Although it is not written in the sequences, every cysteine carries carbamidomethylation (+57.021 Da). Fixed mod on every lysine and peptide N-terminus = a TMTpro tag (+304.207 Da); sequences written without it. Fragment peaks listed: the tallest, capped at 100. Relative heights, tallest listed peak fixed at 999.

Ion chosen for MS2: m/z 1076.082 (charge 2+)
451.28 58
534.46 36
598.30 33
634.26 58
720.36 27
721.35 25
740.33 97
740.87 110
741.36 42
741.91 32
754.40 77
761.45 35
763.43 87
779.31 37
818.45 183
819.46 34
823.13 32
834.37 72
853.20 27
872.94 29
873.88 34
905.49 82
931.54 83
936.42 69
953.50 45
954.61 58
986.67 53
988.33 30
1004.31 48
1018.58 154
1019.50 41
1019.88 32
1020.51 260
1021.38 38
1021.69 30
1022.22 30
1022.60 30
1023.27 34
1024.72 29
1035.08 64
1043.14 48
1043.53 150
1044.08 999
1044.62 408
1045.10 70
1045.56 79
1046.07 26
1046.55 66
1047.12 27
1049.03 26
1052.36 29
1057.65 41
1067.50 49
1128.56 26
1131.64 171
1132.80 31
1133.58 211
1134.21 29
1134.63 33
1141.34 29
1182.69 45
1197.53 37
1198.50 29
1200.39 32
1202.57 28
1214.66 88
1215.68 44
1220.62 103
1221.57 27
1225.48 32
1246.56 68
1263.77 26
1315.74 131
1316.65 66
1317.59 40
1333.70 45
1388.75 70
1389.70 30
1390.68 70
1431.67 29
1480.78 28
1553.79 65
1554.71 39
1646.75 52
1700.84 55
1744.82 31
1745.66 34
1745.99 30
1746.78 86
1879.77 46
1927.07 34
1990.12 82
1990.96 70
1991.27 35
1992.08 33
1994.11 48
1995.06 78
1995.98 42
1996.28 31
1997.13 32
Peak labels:
451.28  y1
598.30  y2
761.45  y3
818.45  y4
931.54  y5
1018.58  y6
1131.64  y7
1388.75  y10
1646.75  y12
763.43  b4
834.37  b5
905.49  b6
1020.51  b7
1133.58  b8
1220.62  b9
1333.70  b10
1390.68  b11
1553.79  b12
1700.84  b13
1202.57  b9-H2O
1315.74  b10-H2O
819.46  y4 iso1
1019.50  y6 iso1
1021.38  b7 iso1
1132.80  y7 iso1
1221.57  b9 iso1
1316.65  b10-H2O iso1
1389.70  y10 iso1
1554.71  b12 iso1
First choice: TVEEAADLSLGYM[Oxidation]K, probability 99%
Modified residues: oxidation on M13
Formula: C82[13C]14H157N17[15N]4O31S
Matched intensity: 34%
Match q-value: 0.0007
From protein: Isoaspartyl peptidase/L-asparaginase (ASRGL1, F6SYY2)
Location: 243-256
Taxon: Macaca mulatta
Residues whose order the peaks leave open: T1-V2

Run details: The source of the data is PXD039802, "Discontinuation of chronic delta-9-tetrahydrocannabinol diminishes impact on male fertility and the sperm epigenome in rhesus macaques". Species of origin: Macaca mulatta. The digestion used trypsin. Instrument for these spectra: Orbitrap Fusion. Fragment m/z values are accurate only to about 0.5.